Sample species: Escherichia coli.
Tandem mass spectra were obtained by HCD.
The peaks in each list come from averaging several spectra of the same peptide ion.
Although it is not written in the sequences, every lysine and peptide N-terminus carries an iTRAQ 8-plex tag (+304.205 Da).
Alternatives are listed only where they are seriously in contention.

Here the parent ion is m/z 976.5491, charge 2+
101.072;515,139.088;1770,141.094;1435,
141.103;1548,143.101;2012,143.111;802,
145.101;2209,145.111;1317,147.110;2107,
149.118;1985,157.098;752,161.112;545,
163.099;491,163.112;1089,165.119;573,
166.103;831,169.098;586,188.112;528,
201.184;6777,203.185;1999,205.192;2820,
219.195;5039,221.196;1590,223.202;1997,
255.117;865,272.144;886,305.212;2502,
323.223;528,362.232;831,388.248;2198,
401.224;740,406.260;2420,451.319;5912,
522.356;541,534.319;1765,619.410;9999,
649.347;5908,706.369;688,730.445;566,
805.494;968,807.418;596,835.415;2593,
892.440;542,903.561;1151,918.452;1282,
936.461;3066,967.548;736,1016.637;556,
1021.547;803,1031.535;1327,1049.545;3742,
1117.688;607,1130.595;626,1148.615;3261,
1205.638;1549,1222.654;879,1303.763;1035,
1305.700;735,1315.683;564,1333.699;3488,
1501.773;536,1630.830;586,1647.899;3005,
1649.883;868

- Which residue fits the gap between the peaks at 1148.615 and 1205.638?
  For a gap of 57.023, the match is glycine (G), with residue mass 57.021.

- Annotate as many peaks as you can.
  [(451.319, "y1"), (522.356, "y2"), (619.410, "y3"), (903.561, "y6"), (1016.637, "y7"), (1117.688, "y8"), (1303.763, "y10"), (406.260, "b1"), (534.319, "b2"), (649.347, "b3"), (706.369, "b4"), (835.415, "b5"), (936.461, "b6"), (1049.545, "b7"), (1148.615, "b8"), (1205.638, "b9"), (1333.699, "b10"), (1501.773, "b12"), (730.445, "y4-NH3"), (918.452, "b6-H2O"), (1031.535, "b7-H2O"), (1130.595, "b8-H2O"), (1315.683, "b10-H2O"), (807.418, "a5"), (1021.547, "a7"), (1305.700, "a10"), (967.548, "precursor-H2O++"), (141.103, "int. PA-CO"), (157.098, "int. VG"), (169.098, "int. PA"), (101.072, "imm Q"), (305.212, "whole tag")]

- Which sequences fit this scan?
  TQDGETLVGQPAK (prob. 0.99)